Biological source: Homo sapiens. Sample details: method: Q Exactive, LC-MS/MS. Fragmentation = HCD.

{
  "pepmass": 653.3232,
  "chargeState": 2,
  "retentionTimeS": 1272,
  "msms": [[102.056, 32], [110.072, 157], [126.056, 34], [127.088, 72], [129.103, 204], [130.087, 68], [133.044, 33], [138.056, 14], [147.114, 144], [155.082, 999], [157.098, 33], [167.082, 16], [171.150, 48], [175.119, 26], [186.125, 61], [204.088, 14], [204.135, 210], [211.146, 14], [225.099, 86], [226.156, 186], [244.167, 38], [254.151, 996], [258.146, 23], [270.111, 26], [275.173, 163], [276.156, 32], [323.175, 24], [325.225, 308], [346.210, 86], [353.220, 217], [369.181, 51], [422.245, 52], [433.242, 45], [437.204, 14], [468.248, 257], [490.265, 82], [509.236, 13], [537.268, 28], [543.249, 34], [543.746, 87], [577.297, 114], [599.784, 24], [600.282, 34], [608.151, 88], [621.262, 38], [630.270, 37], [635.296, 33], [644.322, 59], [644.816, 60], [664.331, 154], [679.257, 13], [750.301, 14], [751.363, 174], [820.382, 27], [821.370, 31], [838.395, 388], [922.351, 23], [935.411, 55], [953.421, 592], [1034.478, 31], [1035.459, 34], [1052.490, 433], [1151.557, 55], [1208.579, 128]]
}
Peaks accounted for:
mz,ion
147.114,y1
204.135,y2
275.173,y3
346.210,y4
433.242,y5
490.265,y6
577.297,y7
664.331,y8
751.363,y9
838.395,y10
953.421,y11
1052.490,y12
1151.557,y13
1208.579,y14
155.082,b2
254.151,b3
353.220,b4
468.248,b5
129.103,y1-H2O
130.087,y1-NH3
186.125,y2-H2O
258.146,y3-NH3
820.382,y10-H2O
821.370,y10-NH3
935.411,y11-H2O
1034.478,y12-H2O
1035.459,y12-NH3
537.268,b6-H2O
127.088,a2
226.156,a3
325.225,a4
644.322,p-H2O++
157.098,internal GV
Sequence: PGVVDSSSSGSAAGK
Chance of being right: 99%
PTMs: none
Theoretical neutral mass: 1304.6208 Da
Intensity explained: 84%
From protein: ATP-binding cassette sub-family C member 6 (ABCC6, O95255)
Residues: 612-626
Organism: Homo sapiens
Residues the ladder does not order: none